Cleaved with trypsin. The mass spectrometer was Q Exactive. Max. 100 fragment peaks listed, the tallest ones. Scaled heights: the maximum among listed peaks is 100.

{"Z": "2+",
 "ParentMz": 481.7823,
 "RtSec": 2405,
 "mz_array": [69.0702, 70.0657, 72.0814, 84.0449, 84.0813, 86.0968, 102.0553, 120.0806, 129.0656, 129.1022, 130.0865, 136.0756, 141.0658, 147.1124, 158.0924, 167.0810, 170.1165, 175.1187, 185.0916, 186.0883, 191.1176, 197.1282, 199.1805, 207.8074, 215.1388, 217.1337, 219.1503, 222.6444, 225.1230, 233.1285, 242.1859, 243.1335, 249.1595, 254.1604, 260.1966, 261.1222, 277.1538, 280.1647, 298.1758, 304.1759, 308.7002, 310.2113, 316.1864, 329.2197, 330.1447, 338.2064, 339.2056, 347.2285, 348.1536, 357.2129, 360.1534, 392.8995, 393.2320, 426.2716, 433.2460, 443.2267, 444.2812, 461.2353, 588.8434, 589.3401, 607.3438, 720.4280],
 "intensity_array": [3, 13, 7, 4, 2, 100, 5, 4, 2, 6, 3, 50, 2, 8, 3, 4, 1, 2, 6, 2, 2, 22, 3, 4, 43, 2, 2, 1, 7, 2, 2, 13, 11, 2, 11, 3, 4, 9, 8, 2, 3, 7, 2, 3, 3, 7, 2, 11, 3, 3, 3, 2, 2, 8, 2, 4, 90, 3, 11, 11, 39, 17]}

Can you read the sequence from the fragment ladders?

The precursor at m/z 481.7823, charge 2+, has a neutral mass of 961.550 Da.

y ions, from the C-terminus, starting at water plus a proton (19.018):
y1 147.1124: +128.0946 = K
y2 260.1966: +113.0842 = L/I
y3 347.2285: +87.0319 = S
y4 444.2812: +97.0527 = P
y5 607.3438: +163.0626 = Y
y6 720.4280: +113.0842 = L/I
Delta (MH+ - last y): 242.13 = a gap consistent with E + L/I, or K + N

From these steps alone: (242.13 Da)LYPSLK. Mass does not tell L from I, so L stands for either.

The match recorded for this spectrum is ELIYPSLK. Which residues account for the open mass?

Gap 242.13 -> EL (242.127)
Peptide mass: 961.548 Da (calculated).

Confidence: 0.99
Fragment matches:
m/z 147.1124: y1 +K
m/z 260.1966: y2 +L
m/z 347.2285: y3 +S
m/z 444.2812: y4 +P
m/z 222.6444: y4^2
m/z 607.3438: y5 +Y
m/z 304.1759: y5^2
m/z 720.4280: y6 +I
m/z 243.1335: b2 +EL
m/z 129.1022: y1-H2O
m/z 130.0865: y1-NH3
m/z 242.1859: y2-H2O
m/z 329.2197: y3-H2O
m/z 426.2716: y4-H2O
m/z 225.1230: b2-H2O
m/z 338.2064: b3-H2O
m/z 102.0553: a1
m/z 215.1388: a2
m/z 167.0810: PS-H2O internal
m/z 185.0916: PS internal
m/z 233.1285: YP-CO internal
m/z 249.1595: IY-CO internal
m/z 261.1222: YP internal
m/z 277.1538: IY internal
m/z 280.1647: PSL-H2O internal
m/z 298.1758: PSL internal
m/z 330.1447: YPS-H2O internal
m/z 348.1536: YPS internal
m/z 461.2353: IYPS internal
m/z 70.0657: imm(P)
m/z 84.0449: imm(E-H2O)
m/z 84.0813: imm(K-NH3)
m/z 86.0968: imm(L/I)
m/z 136.0756: imm(Y)